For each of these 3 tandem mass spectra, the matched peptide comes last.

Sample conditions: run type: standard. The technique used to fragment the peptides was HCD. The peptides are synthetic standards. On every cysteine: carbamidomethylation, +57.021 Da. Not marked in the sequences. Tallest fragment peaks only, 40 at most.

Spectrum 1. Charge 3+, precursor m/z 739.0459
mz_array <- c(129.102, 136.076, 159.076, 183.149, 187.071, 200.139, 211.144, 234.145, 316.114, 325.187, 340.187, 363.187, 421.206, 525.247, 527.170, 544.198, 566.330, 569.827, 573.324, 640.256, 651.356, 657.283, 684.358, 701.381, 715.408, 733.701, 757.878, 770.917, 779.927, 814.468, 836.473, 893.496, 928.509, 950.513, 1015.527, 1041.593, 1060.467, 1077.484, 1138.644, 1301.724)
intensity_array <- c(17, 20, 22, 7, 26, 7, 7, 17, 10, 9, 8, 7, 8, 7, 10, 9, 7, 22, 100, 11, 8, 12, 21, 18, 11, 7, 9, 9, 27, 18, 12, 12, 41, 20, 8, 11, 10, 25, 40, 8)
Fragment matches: y5 573.324; y8 928.509; y10 1138.644; y13^2+ 779.927; b2 187.071; b9 1077.484; a2 159.076; y10^2+ 569.827; y6-NH3 684.358; Y immonium 136.076; y16^2+ 950.513; y6 701.381; y7 814.468; y1-H2O 129.102; y2 234.145; b6 657.283; y15^2+ 893.496; y14^2+ 836.473; b6-NH3 640.256; y9 1041.593; y12^2+ 715.408; b3 316.114; b9-NH3 1060.467; b5-NH3 527.170; b5 544.198; b13^2+ 757.878; y13-H2O^2+ 770.917; PLN internal 325.187; EKY internal 421.206; y11^2+ 651.356; PLE internal 340.187; PL-CO internal 183.149; PL internal 211.144; y3 363.187; PLNLQ internal 566.330
Call: DAENNIEKYPLNLQPLESK [firm, 99%]

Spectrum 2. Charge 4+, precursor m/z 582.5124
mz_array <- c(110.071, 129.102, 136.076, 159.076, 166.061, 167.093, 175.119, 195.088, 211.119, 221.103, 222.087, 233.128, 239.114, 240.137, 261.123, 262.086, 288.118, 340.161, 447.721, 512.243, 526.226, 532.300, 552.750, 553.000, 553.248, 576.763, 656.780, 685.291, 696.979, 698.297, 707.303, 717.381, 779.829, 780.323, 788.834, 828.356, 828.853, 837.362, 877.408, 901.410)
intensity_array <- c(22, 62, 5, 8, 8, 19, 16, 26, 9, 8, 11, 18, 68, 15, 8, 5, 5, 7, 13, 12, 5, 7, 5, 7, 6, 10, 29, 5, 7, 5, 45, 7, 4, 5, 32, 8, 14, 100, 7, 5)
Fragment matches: y13^2+ 837.362; b2 239.114; y11^2+ 707.303; y12^2+ 788.834; y10^2+ 656.780; H immonium 110.071; PY-CO internal 233.128; y1 175.119; y13-NH3^2+ 828.853; y7^2+ 447.721; y8^2+ 512.243; y9^2+ 576.763; a2 211.119; y13-H2O^2+ 828.356; b2-H2O 221.103; PY internal 261.123; TG internal 159.076; y17^3+ 696.979; y4-NH3 532.300; y6-NH3 717.381; b3 340.161; y7-NH3 877.408; y12-NH3^2+ 780.323; y14^2+ 901.410; TC internal 262.086; y11-H2O^2+ 698.297; TGE internal 288.118; b5 526.226; Y immonium 136.076; y12-H2O^2+ 779.829
Call: THTGEKPYTCEECGQAFRR [firm, 99%]

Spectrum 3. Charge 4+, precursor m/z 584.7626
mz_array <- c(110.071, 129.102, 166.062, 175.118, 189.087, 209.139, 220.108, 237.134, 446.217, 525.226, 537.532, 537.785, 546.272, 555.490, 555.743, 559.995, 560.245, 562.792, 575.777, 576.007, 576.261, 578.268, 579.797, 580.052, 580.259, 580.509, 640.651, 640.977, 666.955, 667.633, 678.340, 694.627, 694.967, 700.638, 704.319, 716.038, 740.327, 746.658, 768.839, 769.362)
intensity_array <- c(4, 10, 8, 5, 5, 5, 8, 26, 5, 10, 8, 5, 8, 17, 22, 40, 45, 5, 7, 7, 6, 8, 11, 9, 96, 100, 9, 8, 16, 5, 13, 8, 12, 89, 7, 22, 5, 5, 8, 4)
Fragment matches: parent-NH3^4+ 580.509; parent-H2O^4+ 580.259; y17^3+ 700.638; y18^4+ isotope 560.245; y18^4+ 559.995; b2 237.134; y16^3+ 666.955; y4 546.272; a2 209.139; y1 175.118; y7^2+ 446.217; H immonium 110.071
Call: VHTGERPYECSECGKSFHR [good, 90%]